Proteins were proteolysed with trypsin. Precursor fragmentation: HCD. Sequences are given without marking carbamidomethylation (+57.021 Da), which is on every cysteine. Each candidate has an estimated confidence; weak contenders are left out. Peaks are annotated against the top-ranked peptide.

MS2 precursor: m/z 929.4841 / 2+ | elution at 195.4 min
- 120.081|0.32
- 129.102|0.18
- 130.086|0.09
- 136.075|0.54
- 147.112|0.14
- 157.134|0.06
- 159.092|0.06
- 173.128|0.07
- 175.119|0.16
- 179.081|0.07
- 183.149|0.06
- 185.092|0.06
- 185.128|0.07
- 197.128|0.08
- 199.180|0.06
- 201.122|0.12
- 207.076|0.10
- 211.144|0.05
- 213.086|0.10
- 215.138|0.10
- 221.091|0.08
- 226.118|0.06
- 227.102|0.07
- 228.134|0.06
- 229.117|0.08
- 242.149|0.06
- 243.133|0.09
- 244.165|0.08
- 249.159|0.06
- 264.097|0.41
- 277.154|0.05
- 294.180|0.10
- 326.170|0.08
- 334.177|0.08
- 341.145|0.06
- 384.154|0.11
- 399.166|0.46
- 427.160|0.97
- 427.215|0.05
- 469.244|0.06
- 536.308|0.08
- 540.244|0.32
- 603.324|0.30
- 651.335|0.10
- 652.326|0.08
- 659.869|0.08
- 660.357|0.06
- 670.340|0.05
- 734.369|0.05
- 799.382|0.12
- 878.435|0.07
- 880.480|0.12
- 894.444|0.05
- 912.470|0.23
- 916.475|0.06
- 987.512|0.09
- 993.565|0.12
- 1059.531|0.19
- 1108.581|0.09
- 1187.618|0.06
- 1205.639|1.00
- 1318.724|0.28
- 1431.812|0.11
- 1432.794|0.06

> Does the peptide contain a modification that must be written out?
Yep: carbamylation on the N-terminus.

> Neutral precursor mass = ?
M = (m/z − 1.00728) × 2 = 1856.954 Da.

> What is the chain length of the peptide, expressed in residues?
Peptide length = 15 residues.

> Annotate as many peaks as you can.
y10 (1205.639) | b3 (427.160) | Imm-Y (136.075) | a3 (399.166) | b2 (264.097) | Imm-F (120.081) | b4 (540.244) | y10 2+ (603.324) | y11 (1318.724) | y1-H2O (129.102) | y1 (147.112) | y7 (880.480) | internal DI-CO (201.122) | y8 (993.565) | y12 (1431.812) | y2 (294.180) | internal PD (213.086) | b1 (207.076) | internal IT (215.138) | y5 (651.335) | y9 (1108.581) | y1-NH3 (130.086) | internal EL (243.133) | internal DI (229.117) | internal GYI (334.177) | internal LPD (326.170) | internal IT-H2O (197.128) | y4 (536.308) | y11 2+ (659.869) | internal GY (221.091) | a1 (179.081) | y10-H2O (1187.618) | internal LP-CO (183.149) | internal PD-CO (185.092) | internal LP (211.144) | y2-NH3 (277.154) | internal PDITKD (670.340) | internal PDIT (427.215)

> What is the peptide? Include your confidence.
1) (carb)-YGYILPDITKDELFK - almost certain, 99%

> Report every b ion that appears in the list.
b1, b2, b3 and b4.